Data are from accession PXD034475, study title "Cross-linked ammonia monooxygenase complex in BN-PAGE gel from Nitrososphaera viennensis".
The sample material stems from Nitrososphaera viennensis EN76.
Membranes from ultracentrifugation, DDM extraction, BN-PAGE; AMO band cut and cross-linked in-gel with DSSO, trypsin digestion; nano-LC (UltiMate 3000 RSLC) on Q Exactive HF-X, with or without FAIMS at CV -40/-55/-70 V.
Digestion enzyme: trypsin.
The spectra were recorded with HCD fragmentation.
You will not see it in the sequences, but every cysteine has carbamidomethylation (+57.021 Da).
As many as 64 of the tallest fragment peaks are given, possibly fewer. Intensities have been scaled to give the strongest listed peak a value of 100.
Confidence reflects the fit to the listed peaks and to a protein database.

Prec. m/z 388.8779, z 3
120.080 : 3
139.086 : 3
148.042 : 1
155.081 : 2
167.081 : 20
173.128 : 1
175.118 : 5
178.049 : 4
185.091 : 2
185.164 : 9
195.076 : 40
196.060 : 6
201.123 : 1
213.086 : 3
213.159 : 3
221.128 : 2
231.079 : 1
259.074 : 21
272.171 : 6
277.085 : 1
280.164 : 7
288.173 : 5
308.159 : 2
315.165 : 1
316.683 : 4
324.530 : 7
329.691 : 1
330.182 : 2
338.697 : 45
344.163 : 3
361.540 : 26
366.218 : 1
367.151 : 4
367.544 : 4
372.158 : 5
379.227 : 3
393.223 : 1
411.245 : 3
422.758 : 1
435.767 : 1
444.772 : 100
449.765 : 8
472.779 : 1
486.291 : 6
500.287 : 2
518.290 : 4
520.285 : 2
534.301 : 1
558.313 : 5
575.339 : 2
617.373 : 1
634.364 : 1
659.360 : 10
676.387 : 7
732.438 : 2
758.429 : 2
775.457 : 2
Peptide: EM(ox)LVTFRPR
Confidence: 0.99
Molecular formula: C51H85N15O14S; Calculated monoisotopic mass: 1163.6121 Da; Error: -0.2 ppm; Matched intensity: 63%; Cleavages seen: 7 of 8; Protein match: Uncharacterized protein (NVIE_026590, A0A060HNA2); Measured neutral mass: 1163.612 Da; Stretches of unproven order: F6-R7
Annotated peaks: y1 175.118, y2 272.171, y4 575.339, y4^2 288.173, y5 676.387, y5^2 338.697, y6 775.457, y7^2 444.772, y8^2 518.290, b2 277.085, y3-NH3 411.245, y4-NH3 558.313, y5-NH3 659.360, y5-H2O^2 329.691, y5-NH3^2 330.182, y6-NH3 758.429, y6-H2O^2 379.227, y7-H2O^2 435.767, y8-CH4SO^2 486.291, b2-CH4SO 213.086, b2-H2O 259.074, b3-H2O 372.158, precursor-CH4SO^3 367.544, int(VT-CO) 173.128, int(LV-CO) 185.164, int(VT) 201.123, int(LV) 213.159, imm F 120.080